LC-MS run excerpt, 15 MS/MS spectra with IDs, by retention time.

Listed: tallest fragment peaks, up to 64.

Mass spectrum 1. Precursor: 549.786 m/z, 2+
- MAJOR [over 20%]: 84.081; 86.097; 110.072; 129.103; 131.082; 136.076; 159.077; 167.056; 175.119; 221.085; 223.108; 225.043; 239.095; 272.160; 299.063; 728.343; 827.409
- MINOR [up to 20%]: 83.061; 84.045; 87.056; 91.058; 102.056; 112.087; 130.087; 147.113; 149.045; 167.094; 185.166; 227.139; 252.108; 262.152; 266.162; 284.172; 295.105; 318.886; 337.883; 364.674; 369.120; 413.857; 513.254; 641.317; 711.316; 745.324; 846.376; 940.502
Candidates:
- SALVSQNHSR 0.99
Mods: none
Bonds covered: 7 of 9
Neutral mass: 1097.557 Da
Order not shown by the fragments: S1-A2, N7-H8
Matched peaks: 84.045 [imm(Q-NH3)], 86.097 [imm(L/I)], 87.056 [imm(N)], 110.072 [imm(H)], 112.087 [imm(R-NH3)], 131.082 [a2], 159.077 [b2], 175.119 [y1], 252.108 [internal NH], 262.152 [y2], 272.160 [b3], 364.674 [y6²⁺], 513.254 [y4], 641.317 [y5], 711.316 [y6-NH3], 728.343 [y6], 827.409 [y7], 940.502 [y8]

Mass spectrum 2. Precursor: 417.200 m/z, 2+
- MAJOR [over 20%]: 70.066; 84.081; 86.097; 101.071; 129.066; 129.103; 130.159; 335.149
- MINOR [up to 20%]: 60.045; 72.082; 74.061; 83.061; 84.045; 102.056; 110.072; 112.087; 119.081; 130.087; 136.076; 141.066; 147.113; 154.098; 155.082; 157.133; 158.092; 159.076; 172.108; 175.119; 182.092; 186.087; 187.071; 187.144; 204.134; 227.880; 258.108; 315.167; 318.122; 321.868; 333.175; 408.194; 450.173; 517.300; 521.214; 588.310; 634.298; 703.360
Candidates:
- QAIADC[Carbamidomethyl]R 0.99
Mods: carbamidomethylation on C6
Bonds covered: 5 of 6
Neutral mass: 832.385 Da
Order not shown by the fragments: Q1-A2
Matched peaks: 84.045 [imm(Q-NH3)], 86.097 [imm(L/I)], 101.071 [a1], 112.087 [imm(R-NH3)], 158.092 [y1-NH3], 172.108 [a2], 175.119 [y1], 182.092 [b2-H2O], 318.122 [y2-NH3], 335.149 [y2], 408.194 [precursor-H2O²⁺], 450.173 [y3], 521.214 [y4], 634.298 [y5]

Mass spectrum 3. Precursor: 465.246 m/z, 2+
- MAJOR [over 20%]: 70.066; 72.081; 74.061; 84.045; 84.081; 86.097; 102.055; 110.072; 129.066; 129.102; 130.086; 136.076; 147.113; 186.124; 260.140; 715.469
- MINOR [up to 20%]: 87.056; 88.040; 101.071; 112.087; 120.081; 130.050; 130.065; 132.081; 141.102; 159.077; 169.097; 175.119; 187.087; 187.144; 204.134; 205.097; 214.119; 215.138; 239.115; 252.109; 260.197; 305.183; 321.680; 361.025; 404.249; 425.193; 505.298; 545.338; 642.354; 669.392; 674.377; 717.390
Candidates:
- TWHTVTGK 0.99
Mods: none
Bonds covered: 6 of 7
Neutral mass: 928.477 Da
Order not shown by the fragments: T1-W2
Matched peaks: 72.081 [imm(V)], 74.061 [a1], 84.081 [imm(K-NH3)], 110.072 [imm(H)], 129.102 [y1-H2O], 130.086 [y1-NH3], 147.113 [y1], 186.124 [y2-H2O], 204.134 [y2], 260.140 [a2], 305.183 [y3], 321.680 [y6²⁺], 404.249 [y4], 425.193 [b3], 505.298 [y5], 642.354 [y6]

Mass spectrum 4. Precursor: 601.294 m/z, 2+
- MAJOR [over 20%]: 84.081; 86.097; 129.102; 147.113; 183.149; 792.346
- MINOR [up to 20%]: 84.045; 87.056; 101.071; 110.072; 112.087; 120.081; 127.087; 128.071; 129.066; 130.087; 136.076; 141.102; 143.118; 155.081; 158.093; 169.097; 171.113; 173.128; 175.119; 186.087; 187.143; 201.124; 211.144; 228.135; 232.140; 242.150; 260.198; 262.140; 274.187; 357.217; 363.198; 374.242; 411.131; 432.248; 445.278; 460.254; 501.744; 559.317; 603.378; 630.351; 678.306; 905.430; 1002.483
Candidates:
- AGAPINGEESTR 0.99
Mods: none
Bonds covered: 7 of 11
Neutral mass: 1200.573 Da
Order not shown by the fragments: A1-G2, G7-E9, S10-T11
Matched peaks: 84.045 [imm(E-H2O)], 86.097 [imm(L/I)], 87.056 [imm(N)], 101.071 [a2], 112.087 [imm(R-NH3)], 129.066 [b2], 158.093 [y1-NH3], 175.119 [y1], 363.198 [y3], 501.744 [y9²⁺], 678.306 [y6], 792.346 [y7], 905.430 [y8], 1002.483 [y9]

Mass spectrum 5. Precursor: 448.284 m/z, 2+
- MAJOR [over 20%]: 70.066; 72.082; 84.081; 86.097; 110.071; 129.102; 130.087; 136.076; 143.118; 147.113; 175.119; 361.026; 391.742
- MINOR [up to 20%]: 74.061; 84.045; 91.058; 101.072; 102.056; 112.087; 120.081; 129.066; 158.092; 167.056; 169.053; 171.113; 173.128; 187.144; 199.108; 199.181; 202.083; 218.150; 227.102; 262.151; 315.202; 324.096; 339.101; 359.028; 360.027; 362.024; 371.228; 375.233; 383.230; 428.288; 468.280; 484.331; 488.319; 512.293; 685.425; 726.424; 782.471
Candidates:
- IPEKLPAK 0.99
Mods: none
Bonds covered: 6 of 7
Neutral mass: 894.553 Da
Order not shown by the fragments: E3-K4
Matched peaks: 70.066 [imm(P)], 84.045 [imm(E-H2O)], 84.081 [imm(K-NH3)], 86.097 [imm(L/I)], 102.056 [imm(E)], 129.102 [y1-H2O], 130.087 [y1-NH3], 147.113 [y1], 218.150 [y2], 315.202 [y3], 371.228 [internal EKL], 375.233 [b7²⁺], 383.230 [y7-NH3²⁺], 391.742 [y7²⁺], 428.288 [y4], 468.280 [b4], 685.425 [y6], 782.471 [y7]

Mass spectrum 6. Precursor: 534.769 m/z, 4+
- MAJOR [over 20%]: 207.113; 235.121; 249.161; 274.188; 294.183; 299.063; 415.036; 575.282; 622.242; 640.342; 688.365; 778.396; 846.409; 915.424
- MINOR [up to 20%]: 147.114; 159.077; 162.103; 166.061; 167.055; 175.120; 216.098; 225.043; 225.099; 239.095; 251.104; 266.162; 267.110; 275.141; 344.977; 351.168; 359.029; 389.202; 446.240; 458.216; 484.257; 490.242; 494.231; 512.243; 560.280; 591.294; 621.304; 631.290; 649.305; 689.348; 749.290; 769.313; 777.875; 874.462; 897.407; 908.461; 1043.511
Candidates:
- AYIPHSLSSHKPEEHEFK 0.90
Mods: none
Bonds covered: 7 of 17
Neutral mass: 2135.047 Da
Order not shown by the fragments: A1-P4, S6-H10, P12-E14, H15-E16
Matched peaks: 147.114 [y1], 207.113 [a2], 294.183 [y2], 458.216 [y7²⁺], 560.280 [y4], 769.313 [internal PEEHEF], 777.875 [y13²⁺], 846.409 [y14²⁺], 897.407 [y7-H2O], 915.424 [y7], 1043.511 [y8]

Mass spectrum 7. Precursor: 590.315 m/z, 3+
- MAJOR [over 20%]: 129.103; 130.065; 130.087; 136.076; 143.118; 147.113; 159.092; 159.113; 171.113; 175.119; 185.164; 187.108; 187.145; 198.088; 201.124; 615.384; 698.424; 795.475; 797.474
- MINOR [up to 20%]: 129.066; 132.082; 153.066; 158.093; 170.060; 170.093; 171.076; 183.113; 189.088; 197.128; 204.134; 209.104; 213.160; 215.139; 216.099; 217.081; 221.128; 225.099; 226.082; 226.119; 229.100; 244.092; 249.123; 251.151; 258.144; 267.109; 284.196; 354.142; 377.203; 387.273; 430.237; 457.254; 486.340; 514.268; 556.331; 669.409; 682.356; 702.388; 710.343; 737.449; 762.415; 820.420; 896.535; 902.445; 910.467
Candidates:
- GSVLSHEVTPM[Oxidation]EVLVR 0.90
Mods: oxidation on M11
Bonds covered: 7 of 15
Neutral mass: 1767.923 Da
Order not shown by the fragments: G1-E7, V8-T9, L14-V15
Matched peaks: 158.093 [y1-NH3], 175.119 [y1], 226.119 [b3-H2O], 387.273 [y3], 430.237 [y7²⁺], 486.340 [y4], 615.384 [y5], 682.356 [a7], 698.424 [y6-CH4SO], 710.343 [b7], 762.415 [y6], 795.475 [y7-CH4SO], 910.467 [b9]

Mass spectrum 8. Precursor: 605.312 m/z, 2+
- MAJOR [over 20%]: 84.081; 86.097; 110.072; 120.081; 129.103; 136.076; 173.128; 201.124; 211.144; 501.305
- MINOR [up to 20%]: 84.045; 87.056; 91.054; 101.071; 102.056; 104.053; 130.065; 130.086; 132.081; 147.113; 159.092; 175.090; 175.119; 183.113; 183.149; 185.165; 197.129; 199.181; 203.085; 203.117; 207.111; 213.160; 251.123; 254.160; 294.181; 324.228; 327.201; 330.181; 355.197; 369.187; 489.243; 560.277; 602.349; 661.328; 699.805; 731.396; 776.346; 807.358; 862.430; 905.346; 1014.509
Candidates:
- LSFMETPSGIK 0.99
Mods: none
Bonds covered: 6 of 10
Neutral mass: 1208.609 Da
Order not shown by the fragments: L1-S2, P7-I10
Matched peaks: 84.045 [imm(E-H2O)], 84.081 [imm(K-NH3)], 86.097 [imm(L/I)], 102.056 [imm(E)], 104.053 [imm(M)], 120.081 [imm(F)], 129.103 [y1-H2O], 130.086 [y1-NH3], 147.113 [y1], 173.128 [a2], 183.113 [b2-H2O], 201.124 [b2], 330.181 [b3-H2O], 355.197 [internal PSGI], 501.305 [y5], 602.349 [y6], 731.396 [y7], 862.430 [y8]

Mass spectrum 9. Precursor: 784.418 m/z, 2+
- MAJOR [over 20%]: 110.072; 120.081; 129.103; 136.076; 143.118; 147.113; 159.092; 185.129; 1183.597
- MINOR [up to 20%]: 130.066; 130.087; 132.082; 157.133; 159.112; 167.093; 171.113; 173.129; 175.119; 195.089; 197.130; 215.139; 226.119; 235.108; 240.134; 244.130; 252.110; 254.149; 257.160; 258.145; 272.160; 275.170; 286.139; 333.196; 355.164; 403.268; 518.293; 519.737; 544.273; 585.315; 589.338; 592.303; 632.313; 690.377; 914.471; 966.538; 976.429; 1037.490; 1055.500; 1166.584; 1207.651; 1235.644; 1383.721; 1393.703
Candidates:
- LASIPGRYETFWK 0.90
Mods: none
Bonds covered: 5 of 12
Neutral mass: 1566.821 Da
Order not shown by the fragments: L1-A2, P5-F11
Matched peaks: 120.081 [imm(F)], 129.103 [y1-H2O], 130.087 [y1-NH3], 136.076 [imm(Y)], 147.113 [y1], 157.133 [a2], 159.092 [imm(W)], 185.129 [b2], 254.149 [b3-H2O], 272.160 [b3], 333.196 [y2], 592.303 [y9²⁺], 1166.584 [y9-NH3], 1183.597 [y9], 1207.651 [a11], 1235.644 [b11], 1383.721 [y11]

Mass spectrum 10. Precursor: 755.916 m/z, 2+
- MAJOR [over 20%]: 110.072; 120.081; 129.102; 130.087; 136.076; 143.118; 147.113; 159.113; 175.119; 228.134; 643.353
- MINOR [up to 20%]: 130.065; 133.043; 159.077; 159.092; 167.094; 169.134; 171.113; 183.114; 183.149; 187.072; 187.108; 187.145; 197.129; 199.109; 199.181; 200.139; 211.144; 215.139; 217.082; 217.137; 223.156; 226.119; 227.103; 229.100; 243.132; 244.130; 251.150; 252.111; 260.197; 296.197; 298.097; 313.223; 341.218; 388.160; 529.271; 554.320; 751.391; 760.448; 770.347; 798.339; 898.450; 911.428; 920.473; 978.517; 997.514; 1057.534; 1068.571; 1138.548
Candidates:
- GGILLHC[Carbamidomethyl]LNC[Carbamidomethyl]LLK 0.99
Mods: carbamidomethylation on C7 and carbamidomethylation on C10
Bonds covered: 9 of 12
Neutral mass: 1509.817 Da
Order not shown by the fragments: G1-I3, L8-N9
Matched peaks: 110.072 [imm(H)], 129.102 [y1-H2O], 130.087 [y1-NH3], 133.043 [imm(C(cam))], 147.113 [y1], 200.139 [a3], 228.134 [b3], 260.197 [y2], 313.223 [a4], 341.218 [b4], 529.271 [y8²⁺], 751.391 [b7], 760.448 [y6], 920.473 [y7], 978.517 [b9], 1057.534 [y8], 1138.548 [b10]

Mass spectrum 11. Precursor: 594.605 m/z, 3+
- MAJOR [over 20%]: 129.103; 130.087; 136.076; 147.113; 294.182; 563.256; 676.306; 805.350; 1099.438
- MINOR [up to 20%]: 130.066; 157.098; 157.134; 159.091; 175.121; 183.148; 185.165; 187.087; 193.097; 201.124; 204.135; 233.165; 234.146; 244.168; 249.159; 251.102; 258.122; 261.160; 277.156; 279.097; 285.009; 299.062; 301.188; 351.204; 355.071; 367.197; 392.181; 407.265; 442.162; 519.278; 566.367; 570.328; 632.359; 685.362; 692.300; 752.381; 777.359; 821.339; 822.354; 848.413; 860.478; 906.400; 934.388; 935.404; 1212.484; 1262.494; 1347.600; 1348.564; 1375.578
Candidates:
- [Acetyl]-AGYRADEEYDYLFK 0.99
Mods: acetylation on the N-terminus
Bonds covered: 8 of 13
Neutral mass: 1780.793 Da
Order not shown by the fragments: A1-D6
Matched peaks: 129.103 [y1-H2O], 130.087 [y1-NH3], 136.076 [imm(Y)], 147.113 [y1], 204.135 [y3²⁺], 233.165 [internal LF-CO], 251.102 [internal YD-CO], 261.160 [internal LF], 277.156 [y2-NH3], 279.097 [internal YD], 294.182 [y2], 392.181 [internal DYL], 407.265 [y3], 442.162 [internal YDY], 570.328 [y4], 676.306 [b6], 685.362 [y5], 777.359 [a7], 805.350 [b7], 848.413 [y6], 906.400 [a8], 934.388 [b8], 1212.484 [b10]

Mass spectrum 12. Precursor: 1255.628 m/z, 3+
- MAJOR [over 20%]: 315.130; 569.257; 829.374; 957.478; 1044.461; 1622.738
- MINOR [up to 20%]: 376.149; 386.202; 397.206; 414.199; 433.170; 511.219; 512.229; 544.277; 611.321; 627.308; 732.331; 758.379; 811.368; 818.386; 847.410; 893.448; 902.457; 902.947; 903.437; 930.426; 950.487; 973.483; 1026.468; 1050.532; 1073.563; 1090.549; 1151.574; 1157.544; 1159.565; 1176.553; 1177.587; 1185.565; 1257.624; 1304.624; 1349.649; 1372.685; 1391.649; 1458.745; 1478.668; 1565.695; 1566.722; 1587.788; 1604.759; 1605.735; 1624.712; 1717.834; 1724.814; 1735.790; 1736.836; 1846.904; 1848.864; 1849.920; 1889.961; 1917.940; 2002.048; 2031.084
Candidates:
- AQDVNVSSRPPPPIEESLILGSSSFINTPYGDYSK 0.99
Mods: none
Bonds covered: 22 of 34
Neutral mass: 3763.862 Da
Order not shown by the fragments: A1-D3, N5-V6, S7-R9, P12-I14, E16-S17, Y33-K35
Matched peaks: 315.130 [b3], 386.202 [a4], 397.206 [y3], 414.199 [b4], 433.170 [internal PYGD], 511.219 [b5-NH3], 512.229 [y4], 569.257 [y5], 627.308 [b6], 732.331 [y6], 811.368 [y7-H2O], 829.374 [y7], 893.448 [b17-H2O²⁺], 902.457 [b17²⁺], 930.426 [y8], 950.487 [b18-NH3²⁺], 957.478 [b9], 1026.468 [y9-H2O], 1044.461 [y9], 1151.574 [b11], 1157.544 [y10], 1304.624 [y11], 1391.649 [y12], 1458.745 [b14], 1478.668 [y13], 1565.695 [y14], 1587.788 [b15], 1605.735 [y15-NH3], 1622.738 [y15], 1717.834 [y16-H2O], 1735.790 [y16]

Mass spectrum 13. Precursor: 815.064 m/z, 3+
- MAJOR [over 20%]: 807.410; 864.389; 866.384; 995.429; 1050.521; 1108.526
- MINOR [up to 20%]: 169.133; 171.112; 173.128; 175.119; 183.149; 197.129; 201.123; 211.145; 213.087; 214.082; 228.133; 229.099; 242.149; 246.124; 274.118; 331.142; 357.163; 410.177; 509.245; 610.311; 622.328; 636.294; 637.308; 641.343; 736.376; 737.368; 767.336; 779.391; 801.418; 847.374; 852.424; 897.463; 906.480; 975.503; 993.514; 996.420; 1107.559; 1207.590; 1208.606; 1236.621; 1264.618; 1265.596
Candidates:
- NTHGVLNAVSWGVLMPMGAMMAR 0.99
Mods: none
Bonds covered: 15 of 22
Neutral mass: 2442.170 Da
Order not shown by the fragments: N1-G4, G18-A22
Matched peaks: 171.112 [internal AV], 175.119 [y1], 228.133 [internal LN], 229.099 [internal MP], 246.124 [b5-H2O²⁺], 274.118 [internal SW], 331.142 [internal SWG], 410.177 [b4], 509.245 [b5], 622.328 [b6], 636.294 [y6], 736.376 [b7], 767.336 [y7], 807.410 [b8], 847.374 [y8-NH3], 864.389 [y8], 906.480 [b9], 975.503 [b10-H2O], 993.514 [b10], 995.429 [y9], 1108.526 [y10], 1207.590 [y11], 1236.621 [b12], 1264.618 [y12]

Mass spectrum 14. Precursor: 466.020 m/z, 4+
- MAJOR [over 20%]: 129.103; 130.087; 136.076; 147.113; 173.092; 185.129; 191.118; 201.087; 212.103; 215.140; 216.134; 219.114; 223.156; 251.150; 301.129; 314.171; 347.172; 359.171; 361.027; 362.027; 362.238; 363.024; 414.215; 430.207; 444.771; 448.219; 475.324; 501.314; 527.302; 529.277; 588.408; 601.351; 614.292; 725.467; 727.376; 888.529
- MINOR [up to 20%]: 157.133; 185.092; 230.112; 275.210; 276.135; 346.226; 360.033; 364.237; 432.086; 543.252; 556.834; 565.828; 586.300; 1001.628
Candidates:
- AFQTVLAEIYHIISKK 0.99
Mods: none
Bonds covered: 13 of 15
Neutral mass: 1860.051 Da
Order not shown by the fragments: A1-F2, V5-L6
Matched peaks: 129.103 [y1-H2O], 130.087 [y1-NH3], 136.076 [imm(Y)], 147.113 [y1], 157.133 [internal LA-CO], 173.092 [internal AE-CO], 185.129 [internal LA], 191.118 [a2], 201.087 [internal AE], 212.103 [internal QT-H2O], 216.134 [internal SK], 219.114 [b2], 223.156 [internal HI-CO], 230.112 [internal QT], 251.150 [internal HI], 275.210 [y2], 276.135 [internal FQ], 301.129 [internal YH], 314.171 [internal LAE], 347.172 [b3], 362.238 [y3], 364.237 [internal HII], 414.215 [internal IYH], 430.207 [b4-H2O], 444.771 [y7²⁺], 448.219 [b4], 475.324 [y4], 501.314 [y8²⁺], 527.302 [internal IYHI], 529.277 [b5-H2O], 556.834 [y9-H2O²⁺], 565.828 [y9²⁺], 588.408 [y5], 601.351 [y10²⁺], 725.467 [y6], 888.529 [y7], 1001.628 [y8]

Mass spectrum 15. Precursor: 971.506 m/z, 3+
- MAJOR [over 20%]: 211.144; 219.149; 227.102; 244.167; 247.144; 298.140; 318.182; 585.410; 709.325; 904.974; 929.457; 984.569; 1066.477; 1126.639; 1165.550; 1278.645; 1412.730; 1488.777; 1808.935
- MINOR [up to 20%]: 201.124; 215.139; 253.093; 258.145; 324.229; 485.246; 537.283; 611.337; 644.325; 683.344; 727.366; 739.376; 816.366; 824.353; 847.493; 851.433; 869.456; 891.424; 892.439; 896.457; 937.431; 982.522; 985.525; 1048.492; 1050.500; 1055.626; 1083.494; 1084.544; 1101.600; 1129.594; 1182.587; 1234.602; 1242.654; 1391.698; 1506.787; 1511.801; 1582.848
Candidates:
- VFAAEC[Carbamidomethyl]LSLLPEAVGNDAAHFDILLAR 0.90
Mods: carbamidomethylation on C6
Bonds covered: 9 of 26
Neutral mass: 2911.496 Da
Order not shown by the fragments: V1-F2, A4-L10, P11-E12, G15-D17, H20-D22, I23-R27
Matched peaks: 219.149 [a2], 247.144 [b2], 298.140 [internal PEA], 318.182 [b3], 324.229 [internal LLP], 585.410 [y5], 896.457 [y17-NH3²⁺], 904.974 [y17²⁺], 984.569 [y8], 1126.639 [y10], 1412.730 [y13], 1511.801 [y14], 1582.848 [y15], 1808.935 [y17]

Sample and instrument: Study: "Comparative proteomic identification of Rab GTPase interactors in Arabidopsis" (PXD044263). Sample: Arabidopsis thaliana. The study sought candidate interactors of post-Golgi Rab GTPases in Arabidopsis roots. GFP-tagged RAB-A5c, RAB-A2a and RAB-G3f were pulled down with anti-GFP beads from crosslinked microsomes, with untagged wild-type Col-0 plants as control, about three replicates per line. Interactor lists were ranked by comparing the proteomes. Sample details: strain: Col-0; material: roots; treatment: naphthyl acetic acid; dose: 5 µM; time: 3 days after treatment (17 days growth); medium: 0.3x Murashige and Skoog, 1% sucrose, liquid; extract: anti-GFP co-immunoprecipitation of crosslinked microsomes. enzyme=trypsin. The peptides were measured on Q Exactive.